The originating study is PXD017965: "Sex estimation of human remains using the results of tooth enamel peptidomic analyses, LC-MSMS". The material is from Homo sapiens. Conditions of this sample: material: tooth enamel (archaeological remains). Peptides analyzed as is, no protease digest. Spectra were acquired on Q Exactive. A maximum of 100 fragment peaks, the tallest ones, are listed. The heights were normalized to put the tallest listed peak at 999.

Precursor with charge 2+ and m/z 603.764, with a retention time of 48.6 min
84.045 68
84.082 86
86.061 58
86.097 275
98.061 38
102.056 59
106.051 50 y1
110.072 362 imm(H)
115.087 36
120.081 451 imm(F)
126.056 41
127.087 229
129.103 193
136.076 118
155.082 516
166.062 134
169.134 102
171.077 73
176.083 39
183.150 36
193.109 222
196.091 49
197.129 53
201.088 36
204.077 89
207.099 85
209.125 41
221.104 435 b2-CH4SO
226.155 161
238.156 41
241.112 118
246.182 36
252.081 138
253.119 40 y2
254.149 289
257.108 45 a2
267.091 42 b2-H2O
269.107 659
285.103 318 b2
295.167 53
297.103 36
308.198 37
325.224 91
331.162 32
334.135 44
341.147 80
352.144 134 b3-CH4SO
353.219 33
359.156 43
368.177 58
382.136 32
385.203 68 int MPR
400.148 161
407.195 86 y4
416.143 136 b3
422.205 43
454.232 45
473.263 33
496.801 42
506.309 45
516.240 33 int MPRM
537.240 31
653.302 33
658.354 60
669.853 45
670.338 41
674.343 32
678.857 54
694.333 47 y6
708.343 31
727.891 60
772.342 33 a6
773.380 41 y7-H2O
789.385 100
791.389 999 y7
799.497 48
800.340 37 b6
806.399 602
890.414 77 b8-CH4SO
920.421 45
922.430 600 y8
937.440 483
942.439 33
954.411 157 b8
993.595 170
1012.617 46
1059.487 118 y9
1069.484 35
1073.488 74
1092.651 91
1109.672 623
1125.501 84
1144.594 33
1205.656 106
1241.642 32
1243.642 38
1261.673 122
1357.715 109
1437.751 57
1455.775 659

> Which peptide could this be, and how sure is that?
M(ox)HMPRMPGFS (probable)

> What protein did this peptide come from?
Enamelin (ENAM, Q9NRM1), residues 42 to 51.

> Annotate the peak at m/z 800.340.
The ion b6 accounts for m/z 800.340: the first 6 residues (MHMPRM), charge 1+.

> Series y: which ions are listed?
y1, y2, y4, y6, y7, y8 and y9.